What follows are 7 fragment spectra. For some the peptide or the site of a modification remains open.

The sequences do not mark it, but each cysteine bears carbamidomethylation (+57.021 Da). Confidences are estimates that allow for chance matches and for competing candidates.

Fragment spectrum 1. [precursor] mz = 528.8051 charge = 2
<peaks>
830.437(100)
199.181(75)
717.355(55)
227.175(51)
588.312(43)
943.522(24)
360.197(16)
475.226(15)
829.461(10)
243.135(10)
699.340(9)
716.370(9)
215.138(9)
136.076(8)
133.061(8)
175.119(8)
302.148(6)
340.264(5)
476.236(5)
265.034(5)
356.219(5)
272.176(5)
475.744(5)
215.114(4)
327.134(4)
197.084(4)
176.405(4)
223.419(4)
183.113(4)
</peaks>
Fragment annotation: 175.119 = y1 | 199.181 = a2 | 215.138 = LQ[Deamidated]-CO internal | 227.175 = b2 | 243.135 = LQ[Deamidated] internal | 356.219 = b3 | 588.312 = y5 | 830.437 = y7 | 943.522 = y8
Proposed peptides:
1. LLQ[Deamidated]IGNELR [very likely, 85%]
2. other [long shot, 15%]
Chemical formula: C46H81N13O15; Monoisotopic mass: 1055.5975 Da

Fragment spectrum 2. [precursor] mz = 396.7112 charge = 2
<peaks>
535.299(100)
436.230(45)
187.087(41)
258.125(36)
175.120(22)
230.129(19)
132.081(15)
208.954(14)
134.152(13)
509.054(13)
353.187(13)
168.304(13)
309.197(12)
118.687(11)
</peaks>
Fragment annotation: none
Proposed peptides: no confident match

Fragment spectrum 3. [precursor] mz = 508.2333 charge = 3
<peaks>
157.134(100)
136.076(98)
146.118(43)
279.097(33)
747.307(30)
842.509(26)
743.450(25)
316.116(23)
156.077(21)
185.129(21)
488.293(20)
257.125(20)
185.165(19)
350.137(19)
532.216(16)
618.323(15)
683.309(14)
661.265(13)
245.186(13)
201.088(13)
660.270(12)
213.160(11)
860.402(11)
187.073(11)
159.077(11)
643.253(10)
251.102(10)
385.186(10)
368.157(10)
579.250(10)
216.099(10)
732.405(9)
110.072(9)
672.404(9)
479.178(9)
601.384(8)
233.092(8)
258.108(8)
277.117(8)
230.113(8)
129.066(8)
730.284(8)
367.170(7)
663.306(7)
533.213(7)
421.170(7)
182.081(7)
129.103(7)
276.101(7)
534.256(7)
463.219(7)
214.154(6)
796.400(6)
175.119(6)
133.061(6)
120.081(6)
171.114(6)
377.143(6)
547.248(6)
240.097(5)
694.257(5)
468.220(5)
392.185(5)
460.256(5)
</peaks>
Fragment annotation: 110.072 = immonium H | 129.066 = y2 2+ | 136.076 = immonium Y | 156.077 = y1 | 157.134 = a2 | 159.077 = DA-CO internal | 185.129 = b2 | 187.073 = DA internal | 201.088 = AE internal | 216.099 = SQ internal | 230.113 = QT internal | 251.102 = YD-CO internal | 257.125 = y2 | 276.101 = QM[Oxidation] internal | 279.097 = YD internal | 316.116 = DAE internal | 350.137 = YDA internal | 367.170 = y3-H2O | 368.157 = y3-NH3 | 385.186 = y3 | 392.185 = LYD internal | 463.219 = b4 | 468.220 = y4-CH4SO | 479.178 = YDAE internal | 532.216 = y4 | 534.256 = b5 | 579.250 = y10-H2O 2+ | 643.253 = y5-NH3 | 660.270 = y5 | 661.265 = y11-NH3 2+ | 663.306 = b6 | 683.309 = y6-CH4SO | 730.284 = y6-NH3 | 747.307 = y6 | 796.400 = y7-CH4SO | 860.402 = y7
Proposed peptides:
1. ALYDAELSQM[Oxidation]QTH [near certain, 99%]
Chemical formula: C64H99N17O24S; Monoisotopic mass: 1521.6770 Da; Cleavage: one end was not made by the enzyme

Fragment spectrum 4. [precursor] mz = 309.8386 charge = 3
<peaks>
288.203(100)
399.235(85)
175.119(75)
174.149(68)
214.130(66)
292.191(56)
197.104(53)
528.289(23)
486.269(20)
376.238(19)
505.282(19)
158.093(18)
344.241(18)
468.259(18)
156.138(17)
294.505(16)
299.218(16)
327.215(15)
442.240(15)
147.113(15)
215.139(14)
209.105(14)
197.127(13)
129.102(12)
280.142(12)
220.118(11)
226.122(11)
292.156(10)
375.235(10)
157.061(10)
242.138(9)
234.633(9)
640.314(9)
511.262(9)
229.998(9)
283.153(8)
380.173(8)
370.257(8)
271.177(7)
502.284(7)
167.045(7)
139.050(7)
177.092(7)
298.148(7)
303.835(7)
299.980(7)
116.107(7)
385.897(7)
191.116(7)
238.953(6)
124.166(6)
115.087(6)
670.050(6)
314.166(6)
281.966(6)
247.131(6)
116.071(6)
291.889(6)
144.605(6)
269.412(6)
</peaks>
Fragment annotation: 144.605 = y2 2+ | 158.093 = y1-NH3 | 175.119 = y1 | 191.116 = y3-H2O 2+ | 197.104 = b2-NH3 | 214.130 = b2 | 234.633 = y4-H2O 2+ | 271.177 = y2-NH3 | 288.203 = y2 | 299.218 = a3 | 303.835 = prec-H2O 3+ | 327.215 = b3 | 399.235 = y3 | 442.240 = b4 | 468.259 = y4-H2O | 486.269 = y4 | 511.262 = b5-H2O
Proposed peptides:
1. GRLDSE[Dehydrated]LR [toss-up, 60%]
2. GRLDS[Dehydrated]ELR [long shot, 30%]

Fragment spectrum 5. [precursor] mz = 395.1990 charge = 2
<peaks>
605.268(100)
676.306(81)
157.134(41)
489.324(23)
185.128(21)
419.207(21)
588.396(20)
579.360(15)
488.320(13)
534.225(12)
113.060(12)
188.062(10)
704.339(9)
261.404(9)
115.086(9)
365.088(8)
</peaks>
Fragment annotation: 157.134 = a2 | 185.128 = b2 | 419.207 = y3 | 534.225 = y4 | 605.268 = y5 | 676.306 = y6
Proposed peptides:
1. LAADD[Dehydrated]FR [likely, 80%]
2. other [long shot, 20%]

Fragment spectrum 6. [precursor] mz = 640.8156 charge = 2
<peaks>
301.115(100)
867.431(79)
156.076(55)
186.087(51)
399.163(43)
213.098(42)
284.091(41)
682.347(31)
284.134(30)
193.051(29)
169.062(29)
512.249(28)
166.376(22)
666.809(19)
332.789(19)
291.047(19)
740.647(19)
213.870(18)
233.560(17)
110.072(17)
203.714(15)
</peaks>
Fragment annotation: 110.072 = immonium H | 156.076 = y1 | 169.062 = b2-NH3 | 186.087 = b2 | 213.098 = y2 | 284.091 = b3-NH3 | 284.134 = y3 | 301.115 = b3 | 399.163 = y4 | 512.249 = y5 | 682.347 = y7 | 867.431 = y9
Proposed peptides:
1. GQDLGQAVLDAGH [near certain, 99%]
Chemical formula: C53H85N17O20; Monoisotopic mass: 1279.6157 Da; Cleavage: one end was not made by the enzyme

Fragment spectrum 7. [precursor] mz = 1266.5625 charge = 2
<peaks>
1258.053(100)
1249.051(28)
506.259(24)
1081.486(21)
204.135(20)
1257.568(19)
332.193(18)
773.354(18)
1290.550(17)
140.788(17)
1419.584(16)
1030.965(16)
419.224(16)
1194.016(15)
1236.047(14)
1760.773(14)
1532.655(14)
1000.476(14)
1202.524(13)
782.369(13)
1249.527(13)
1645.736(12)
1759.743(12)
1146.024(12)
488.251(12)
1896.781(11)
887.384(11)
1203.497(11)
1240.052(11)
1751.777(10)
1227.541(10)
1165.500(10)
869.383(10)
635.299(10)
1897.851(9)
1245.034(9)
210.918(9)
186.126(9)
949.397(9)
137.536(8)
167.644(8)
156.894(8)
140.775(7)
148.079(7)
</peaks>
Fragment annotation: 186.126 = y2-H2O | 204.135 = y2 | 332.193 = y4 | 419.224 = y5 | 488.251 = y6-H2O | 506.259 = y6 | 635.299 = y7 | 773.354 = b6 | 782.369 = y8 | 869.383 = b7-H2O | 887.384 = b7 | 949.397 = b16 2+ | 1000.476 = b8 | 1257.568 = prec-H2O 2+ | 1258.053 = prec-NH3 2+ | 1419.584 = y14 | 1532.655 = y15 | 1645.736 = y16 | 1759.743 = y17 | 1897.851 = b16
Proposed peptides:
1. EIETYHNLLEGGQEDFESSGAGK and a sodium ion in place of a proton (+21.982 Da), position not fixed by the fragments [toss-up, 40%]
2. other [toss-up, 60%]

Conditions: Biological source: Homo sapiens. Protease: trypsin. Mass spectrometer Orbitrap Exploris 480, fragmentation HCD.